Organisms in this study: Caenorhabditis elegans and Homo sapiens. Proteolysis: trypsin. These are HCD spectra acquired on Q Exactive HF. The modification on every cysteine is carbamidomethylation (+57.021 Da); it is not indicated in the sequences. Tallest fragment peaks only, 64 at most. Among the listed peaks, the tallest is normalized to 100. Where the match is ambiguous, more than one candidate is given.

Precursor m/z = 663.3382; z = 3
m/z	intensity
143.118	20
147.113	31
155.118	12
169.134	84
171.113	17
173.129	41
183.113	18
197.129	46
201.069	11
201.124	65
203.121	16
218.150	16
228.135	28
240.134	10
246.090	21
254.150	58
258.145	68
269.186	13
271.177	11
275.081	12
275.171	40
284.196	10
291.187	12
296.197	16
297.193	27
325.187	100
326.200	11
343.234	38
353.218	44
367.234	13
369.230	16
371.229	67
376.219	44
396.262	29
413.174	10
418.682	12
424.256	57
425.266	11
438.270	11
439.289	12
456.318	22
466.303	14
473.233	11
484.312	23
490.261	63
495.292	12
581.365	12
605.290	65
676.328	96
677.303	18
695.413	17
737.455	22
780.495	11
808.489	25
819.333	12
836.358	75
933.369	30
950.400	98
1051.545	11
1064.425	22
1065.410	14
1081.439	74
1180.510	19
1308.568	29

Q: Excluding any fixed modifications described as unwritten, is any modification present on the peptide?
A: No, there is none to report.

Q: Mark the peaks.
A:
- 147.11: y1
- 218.15: y2
- 275.17: y3
- 376.22: y4
- 490.26: y5
- 605.29: y6
- 676.33: y7
- 836.36: y8
- 418.68: y8^2
- 950.40: y9
- 1081.44: y10
- 1180.51: y11
- 1308.57: y13
- 201.12: b2
- 371.23: b4
- 484.31: b5
- 581.37: b6
- 737.46: b8
- 808.49: b9
- 258.15: y3-17
- 473.23: y5-17
- 819.33: y8-17
- 933.37: y9-17
- 183.11: b2-18
- 296.20: b3-18
- 353.22: b4-18
- 466.30: b5-18
- 173.13: a2
- 343.23: a4
- 456.32: a5
- 780.50: a9
- 143.12: int LG-28
- 169.13: int PV-28
- 171.11: int LG
- 197.13: int PV
- 228.14: int VGA
- 246.09: int MN
- 254.15: int PVG
- 275.08: int NC
- 284.20: int LGL
- 325.19: int PVGA
- 367.23: int GLPV
- 424.26: int PVGAV

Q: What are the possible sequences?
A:
* ISLGLPVGAVMNCADNTGAK, probability 99%

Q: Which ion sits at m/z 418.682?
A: The peak at m/z 418.682 is assigned to y8^2, which represents the last 8 residues (CADNTGAK), charge 2+.

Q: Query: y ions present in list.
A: y1, y2, y3, y4, y5, y6, y7, y8, y9, y10, y11 and y13.

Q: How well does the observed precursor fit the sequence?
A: Calc. m/z 663.3362, error +3.1 ppm.

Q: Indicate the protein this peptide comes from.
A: Large ribosomal subunit protein uL14 (rpl-23, P48158, Caenorhabditis elegans), residues 16 to 35.